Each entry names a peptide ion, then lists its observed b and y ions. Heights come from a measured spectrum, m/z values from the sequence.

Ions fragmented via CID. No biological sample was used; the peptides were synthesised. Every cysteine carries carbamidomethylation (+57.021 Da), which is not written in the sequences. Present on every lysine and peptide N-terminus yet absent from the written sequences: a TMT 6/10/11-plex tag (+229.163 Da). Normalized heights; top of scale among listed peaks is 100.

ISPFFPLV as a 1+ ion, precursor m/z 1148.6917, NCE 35
328.223 2 y(3)
430.286 7 b(2)
475.292 2 y(4)
674.407 22 b(4)
719.413 6 y(6)
806.445 5 y(7)
821.476 100 b(5)
918.529 30 b(6)
1031.613 66 b(7)

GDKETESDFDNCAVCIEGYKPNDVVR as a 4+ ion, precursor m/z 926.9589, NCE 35
373.256 4 y(3)
402.219 3 b(2)
528.822 2 y(7)^2
559.808 2 b(6)^2
603.324 2 b(7)^2
638.864 5 y(9)^2
660.838 8 b(8)^2
670.343 1 y(15)^3
699.378 5 y(6)
703.385 2 y(10)^2
734.372 2 b(9)^2
759.477 1 b(3)
791.885 9 b(10)^2
839.943 4 y(12)^2
848.907 3 b(11)^2
863.075 2 y(20)^3
888.519 3 b(4)
889.477 3 y(13)^2
906.090 100 y(21)^3
964.441 4 b(13)^2
982.786 3 y(23)^3
989.567 1 b(5)
1002.819 4 b(20)^3
1005.011 1 y(15)^2
1013.975 3 b(14)^2
1056.636 2 y(7)
1062.032 9 y(16)^2
1073.184 1 b(22)^3
1093.990 5 b(15)^2
1101.872 5 y(24)^3
1111.527 6 b(23)^3
1119.546 3 y(17)^2
1144.549 1 b(24)^3
1177.572 4 b(25)^3
1193.080 8 y(18)^2
1215.054 4 b(17)^2
1276.721 2 y(9)
1294.109 2 y(20)^2
1325.096 1 b(19)^2
1405.764 2 y(10)
1409.155 1 y(22)^2
1678.878 1 y(12)

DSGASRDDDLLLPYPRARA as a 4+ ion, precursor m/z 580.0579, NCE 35
345.197 25 b(1)
402.214 12 b(6)^2
415.735 21 y(7)^2
459.728 42 b(7)^2
472.277 17 y(8)^2
489.251 12 b(3)
517.241 75 b(8)^2
528.819 25 y(9)^2
557.637 42 y(14)^3
560.288 21 b(4)
574.755 33 b(9)^2
585.361 29 y(10)^2
586.648 12 y(15)^3
629.334 8 y(17)^3
631.297 54 b(10)^2
642.875 67 y(11)^2
647.320 8 b(5)
658.345 83 y(18)^3
667.680 8 b(16)^3
687.839 100 b(11)^2
691.359 12 b(17)^3
700.388 29 y(12)^2
733.410 4 y(6)
743.392 4 b(18)^3
744.381 54 b(12)^2
757.902 25 y(13)^2
792.907 21 b(13)^2
830.463 12 y(7)

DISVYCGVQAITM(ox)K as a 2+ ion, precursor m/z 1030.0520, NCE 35
345.197 53 b(1)
376.276 32 y(1)
458.281 48 b(2)
518.307 2 y(7)^2
523.311 11 y(2)
545.313 74 b(3)
546.818 13 y(8)^2
624.359 40 y(3)
626.833 40 y(9)^2
644.382 96 b(4)
708.365 2 y(10)^2
737.443 21 y(4)
757.899 3 y(11)^2
807.445 96 b(5)
808.480 60 y(5)
857.957 2 y(13)^2
936.539 46 y(6)
967.476 58 b(6)
1035.607 4 y(7)
1092.628 44 y(8)
1123.566 100 b(8)
1251.624 69 b(9)
1252.659 78 y(9)
1322.661 70 b(10)
1415.722 70 y(10)
1435.745 84 b(11)
1514.791 14 y(11)
1536.793 23 b(12)
1601.823 38 y(12)
1683.828 6 b(13)
1714.907 13 y(13)

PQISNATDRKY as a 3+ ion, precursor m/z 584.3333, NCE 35
182.081 1 y(1)
327.223 1 b(1)
348.224 100 y(3)^2
405.737 4 y(4)^2
455.282 18 b(2)
456.261 6 y(5)^2
491.780 10 y(6)^2
539.339 33 y(2)
548.801 5 y(7)^2
568.366 20 b(3)
592.317 8 y(8)^2
606.830 10 b(9)^2
648.859 10 y(9)^2
655.398 10 b(4)
695.440 14 y(3)
712.888 13 y(10)^2
769.441 14 b(5)
785.459 9 b(10)^2
810.467 3 y(4)
840.478 10 b(6)
911.515 3 y(5)
941.525 4 b(7)
1056.552 34 b(8)
1183.627 3 y(8)

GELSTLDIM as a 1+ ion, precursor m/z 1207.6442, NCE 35
416.234 6 b(2)
529.318 6 b(3)
616.350 7 b(4)
717.398 11 b(5)
830.482 13 b(6)
945.509 100 b(7)
1058.593 45 b(8)

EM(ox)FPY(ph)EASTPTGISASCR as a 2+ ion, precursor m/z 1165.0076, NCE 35
335.150 1 y(2)
359.213 12 b(1)
422.182 5 y(3)
493.219 6 y(4)
506.248 14 b(2)
580.251 23 y(5)
653.317 35 b(3)
693.335 5 y(6)
750.356 16 y(7)
838.853 3 y(15)^2
851.404 3 y(8)
912.387 3 y(16)^2
948.457 100 y(9)
985.905 2 y(17)^2
993.399 6 b(5)
1049.504 25 y(10)
1122.442 21 b(6)
1136.536 18 y(11)
1193.479 11 b(7)
1207.574 27 y(12)
1280.511 4 b(8)
1336.616 5 y(13)
1381.558 3 b(9)
1579.646 8 y(14)
1636.680 1 b(12)
1676.699 63 y(15)
1749.764 10 b(13)
1823.767 19 y(16)
1907.834 6 b(15)
1970.802 5 y(17)

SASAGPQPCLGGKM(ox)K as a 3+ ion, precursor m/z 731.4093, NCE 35
546.308 25 b(4)
603.330 50 b(5)
682.893 100 y(8)^2
700.383 75 b(6)
823.960 25 y(11)^2
828.441 100 b(7)
835.458 25 b(13)^2

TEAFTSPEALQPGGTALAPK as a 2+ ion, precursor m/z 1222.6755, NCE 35
376.276 6 y(1)
460.260 10 b(2)
473.328 64 y(2)
531.298 12 b(3)
544.366 15 y(3)
657.450 6 y(4)
678.366 18 b(4)
728.487 5 y(5)
779.414 18 b(5)
829.534 2 y(6)
866.446 35 b(6)
886.556 5 y(7)
943.577 5 y(8)
1040.630 100 y(9)
1092.541 18 b(8)
1163.578 23 b(9)
1168.689 12 y(10)
1276.662 36 b(10)
1281.773 8 y(11)
1352.810 9 y(12)
1404.721 90 b(11)
1558.795 2 b(13)
1578.905 28 y(14)
1615.817 2 b(14)
1665.937 9 y(15)
1716.864 2 b(15)
1766.985 6 y(16)
1787.901 3 b(16)
1900.985 10 b(17)
1914.053 2 y(17)
1972.022 22 b(18)
1985.090 2 y(18)